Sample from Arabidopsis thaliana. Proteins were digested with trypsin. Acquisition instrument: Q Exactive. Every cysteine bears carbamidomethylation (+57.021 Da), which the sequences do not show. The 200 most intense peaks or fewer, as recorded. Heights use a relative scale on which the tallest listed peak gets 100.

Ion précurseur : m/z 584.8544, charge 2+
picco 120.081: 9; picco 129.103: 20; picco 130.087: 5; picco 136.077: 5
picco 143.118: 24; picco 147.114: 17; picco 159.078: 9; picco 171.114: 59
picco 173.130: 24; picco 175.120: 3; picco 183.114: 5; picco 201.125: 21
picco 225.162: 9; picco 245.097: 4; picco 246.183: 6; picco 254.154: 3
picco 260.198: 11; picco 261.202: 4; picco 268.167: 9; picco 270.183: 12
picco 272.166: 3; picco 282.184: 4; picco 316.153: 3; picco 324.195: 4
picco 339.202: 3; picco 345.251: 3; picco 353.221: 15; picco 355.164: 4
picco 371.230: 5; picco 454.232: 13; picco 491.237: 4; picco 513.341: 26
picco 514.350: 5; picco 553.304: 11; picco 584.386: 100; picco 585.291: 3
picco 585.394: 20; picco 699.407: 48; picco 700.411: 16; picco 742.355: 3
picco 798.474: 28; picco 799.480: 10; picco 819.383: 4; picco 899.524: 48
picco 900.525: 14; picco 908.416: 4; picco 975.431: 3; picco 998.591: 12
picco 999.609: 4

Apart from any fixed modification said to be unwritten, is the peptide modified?
No, nothing to report.

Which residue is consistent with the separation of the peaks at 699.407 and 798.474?
Delta = 99.067; match: valine (V) (residue mass 99.068).

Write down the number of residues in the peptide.
Residue count: 12.

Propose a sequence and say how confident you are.
VAVTVDAPAVVK
Conf.: 99%

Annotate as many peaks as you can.
171.114: b2
899.524: y9
699.407: y7
798.474: y8
513.341: y5
173.130: internal VT-28
143.118: a2
201.125: internal VT
129.103: y1-18
147.114: y1
700.411: y7 M+1
353.221: b4-18
900.525: y9 M+1
998.591: y10
270.183: b3
799.480: y8 M+1
268.167: internal PAV
246.183: y2
183.114: internal VT-18
371.230: b4
130.087: y1-17
355.164: internal DAPA
339.202: internal APAV
345.251: y3
316.153: internal TVD

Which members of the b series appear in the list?
b2, b3 and b4.